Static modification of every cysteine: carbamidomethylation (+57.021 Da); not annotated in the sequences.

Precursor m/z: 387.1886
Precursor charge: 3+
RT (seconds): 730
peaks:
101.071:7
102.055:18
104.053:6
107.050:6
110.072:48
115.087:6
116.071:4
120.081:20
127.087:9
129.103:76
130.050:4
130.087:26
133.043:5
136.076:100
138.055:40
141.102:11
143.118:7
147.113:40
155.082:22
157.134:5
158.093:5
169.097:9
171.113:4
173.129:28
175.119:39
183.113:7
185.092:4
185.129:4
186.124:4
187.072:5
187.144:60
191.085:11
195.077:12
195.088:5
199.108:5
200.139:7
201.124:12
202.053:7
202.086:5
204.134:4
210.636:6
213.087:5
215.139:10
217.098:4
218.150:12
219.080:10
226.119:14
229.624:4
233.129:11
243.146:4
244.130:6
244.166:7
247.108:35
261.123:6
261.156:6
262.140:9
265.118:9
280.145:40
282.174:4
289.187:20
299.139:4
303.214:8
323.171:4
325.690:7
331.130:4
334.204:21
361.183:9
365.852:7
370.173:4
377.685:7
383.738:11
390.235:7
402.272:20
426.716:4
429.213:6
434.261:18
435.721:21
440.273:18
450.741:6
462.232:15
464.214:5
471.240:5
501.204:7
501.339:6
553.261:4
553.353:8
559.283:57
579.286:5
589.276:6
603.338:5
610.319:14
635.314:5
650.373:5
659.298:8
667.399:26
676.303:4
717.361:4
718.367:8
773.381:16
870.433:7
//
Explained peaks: imm Y 136.076, y1-H2O 129.103, y1 147.113, y1-NH3 130.087, b2-CH4SO 155.082, y7²⁺ 435.721, y6 773.381, y8-H2O²⁺ 462.232, y5 610.319, b3-CH4SO 226.119, a2 191.085, b2 219.080, y2 262.140, precursor-CH4SO³⁺ 365.852, y3 390.235, y7 870.433, imm M 104.053, y2-H2O 244.130, int GYKD 464.214, y8²⁺ 471.240, y7-H2O²⁺ 426.716, b4-CH4SO 323.171
Proposed peptide: AM(ox)APYGYKDK
Confidence: 0.99
Not ruled out: n/a
Modified residues: oxidation on M2; Calculated monoisotopic mass: 1158.5379 Da; Bonds covered: 7 of 9; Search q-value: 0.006; Residues whose order the peaks leave open: A1-M2, G6-Y7

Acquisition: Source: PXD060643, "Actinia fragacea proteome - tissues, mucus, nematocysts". This one is from Actinia fragacea. The sample: extract: SDT buffer protein extract, trypsin digest. Proteins were cut into peptides with trypsin. These are HCD spectra acquired on Q Exactive HF.